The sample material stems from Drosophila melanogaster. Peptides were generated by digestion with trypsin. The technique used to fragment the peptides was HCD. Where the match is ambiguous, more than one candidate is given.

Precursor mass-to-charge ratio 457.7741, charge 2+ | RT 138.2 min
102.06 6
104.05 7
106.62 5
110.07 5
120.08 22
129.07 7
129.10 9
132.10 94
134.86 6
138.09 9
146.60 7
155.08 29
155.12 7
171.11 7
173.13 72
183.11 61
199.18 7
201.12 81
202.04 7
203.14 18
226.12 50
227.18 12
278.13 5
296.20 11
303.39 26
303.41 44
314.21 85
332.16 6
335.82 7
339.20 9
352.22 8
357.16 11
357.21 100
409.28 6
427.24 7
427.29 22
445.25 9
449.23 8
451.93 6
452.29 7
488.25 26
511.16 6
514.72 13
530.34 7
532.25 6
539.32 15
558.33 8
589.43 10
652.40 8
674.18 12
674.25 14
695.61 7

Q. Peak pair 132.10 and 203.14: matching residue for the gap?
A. The spacing of 71.04 matches alanine (A), whose residue mass is 71.04.

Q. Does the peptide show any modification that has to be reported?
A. None to report.

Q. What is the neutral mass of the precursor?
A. M = (m/z − 1.00728) × 2 = 913.534 Da.

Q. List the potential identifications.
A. SLLLMPGAL - 99%

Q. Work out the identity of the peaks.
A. [(104.05, "imm M"), (129.07, "int GA"), (132.10, "y(1)"), (155.08, "int PG"), (173.13, "a(2)"), (183.11, "b(2)-H2O"), (199.18, "int LL-CO"), (201.12, "b(2)"), (203.14, "y(2)"), (226.12, "int PGA"), (227.18, "int LL"), (296.20, "b(3)-H2O"), (314.21, "b(3)"), (339.20, "y(4)-H2O"), (357.16, "int MPGA"), (357.21, "y(4)"), (409.28, "b(4)-H2O"), (427.29, "b(4)"), (488.25, "y(5)"), (530.34, "a(5)"), (558.33, "b(5)")]

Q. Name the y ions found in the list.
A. y1, y2, y4 and y5.

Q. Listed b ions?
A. b2, b3, b4 and b5.